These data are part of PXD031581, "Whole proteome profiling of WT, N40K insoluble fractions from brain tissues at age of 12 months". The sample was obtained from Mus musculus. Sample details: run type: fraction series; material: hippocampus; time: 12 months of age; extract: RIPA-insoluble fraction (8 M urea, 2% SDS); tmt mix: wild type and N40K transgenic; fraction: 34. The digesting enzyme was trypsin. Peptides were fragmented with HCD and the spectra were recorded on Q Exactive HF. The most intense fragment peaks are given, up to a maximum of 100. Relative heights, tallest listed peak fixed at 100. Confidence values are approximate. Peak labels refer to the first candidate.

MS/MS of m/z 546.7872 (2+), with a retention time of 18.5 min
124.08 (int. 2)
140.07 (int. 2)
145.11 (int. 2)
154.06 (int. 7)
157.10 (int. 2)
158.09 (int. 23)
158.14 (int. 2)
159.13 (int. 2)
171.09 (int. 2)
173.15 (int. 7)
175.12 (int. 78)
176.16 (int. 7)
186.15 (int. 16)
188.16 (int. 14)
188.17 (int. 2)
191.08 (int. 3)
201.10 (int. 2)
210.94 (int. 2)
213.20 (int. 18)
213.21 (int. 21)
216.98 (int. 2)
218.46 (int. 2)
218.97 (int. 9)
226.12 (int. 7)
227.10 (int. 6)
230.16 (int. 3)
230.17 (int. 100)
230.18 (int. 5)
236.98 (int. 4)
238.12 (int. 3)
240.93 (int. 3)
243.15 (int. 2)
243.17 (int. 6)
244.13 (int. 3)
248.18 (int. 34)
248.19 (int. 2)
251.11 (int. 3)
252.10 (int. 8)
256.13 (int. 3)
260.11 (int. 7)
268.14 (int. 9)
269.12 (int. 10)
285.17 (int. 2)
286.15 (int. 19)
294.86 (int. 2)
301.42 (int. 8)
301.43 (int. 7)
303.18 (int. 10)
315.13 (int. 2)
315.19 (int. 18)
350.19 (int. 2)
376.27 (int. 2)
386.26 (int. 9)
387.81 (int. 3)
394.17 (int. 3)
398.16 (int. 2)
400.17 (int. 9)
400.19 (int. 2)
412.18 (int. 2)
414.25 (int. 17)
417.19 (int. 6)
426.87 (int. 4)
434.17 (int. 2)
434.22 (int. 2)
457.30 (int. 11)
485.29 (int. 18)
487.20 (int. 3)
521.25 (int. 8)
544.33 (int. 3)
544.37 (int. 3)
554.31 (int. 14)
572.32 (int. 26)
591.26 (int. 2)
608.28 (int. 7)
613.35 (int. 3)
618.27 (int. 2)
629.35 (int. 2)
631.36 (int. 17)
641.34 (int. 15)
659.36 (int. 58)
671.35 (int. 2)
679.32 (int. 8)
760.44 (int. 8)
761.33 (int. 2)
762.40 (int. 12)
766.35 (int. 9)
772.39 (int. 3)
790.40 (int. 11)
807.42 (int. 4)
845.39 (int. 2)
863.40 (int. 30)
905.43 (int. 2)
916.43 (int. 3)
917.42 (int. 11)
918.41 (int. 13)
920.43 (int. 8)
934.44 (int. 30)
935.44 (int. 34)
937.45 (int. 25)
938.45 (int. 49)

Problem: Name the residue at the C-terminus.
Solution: It is arginine (R).

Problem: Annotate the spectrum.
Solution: 158.09 -> y1-NH3; 175.12 -> y1; 230.17 -> cleaved tag; 285.17 -> y2-H2O; 286.15 -> y2-NH3; 303.18 -> y2; 386.26 -> a2; 414.25 -> b2; 417.19 -> y3-NH3; 434.17 -> int(SSMQ); 434.22 -> y3; 457.30 -> a3; 485.29 -> b3; 521.25 -> y4; 544.33 -> a4; 554.31 -> b4-H2O; 572.32 -> b4; 591.26 -> y5-NH3; 608.28 -> y5; 631.36 -> a5; 641.34 -> b5-H2O; 659.36 -> b5; 679.32 -> y6; 762.40 -> a6; 766.35 -> y7; 772.39 -> b6-H2O; 790.40 -> b6

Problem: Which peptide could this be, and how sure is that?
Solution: (+229.16)-PSASSMQR, probability 99%

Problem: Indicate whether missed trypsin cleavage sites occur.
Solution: Zero missed sites.

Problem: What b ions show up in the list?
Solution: b2, b3, b4, b5 and b6.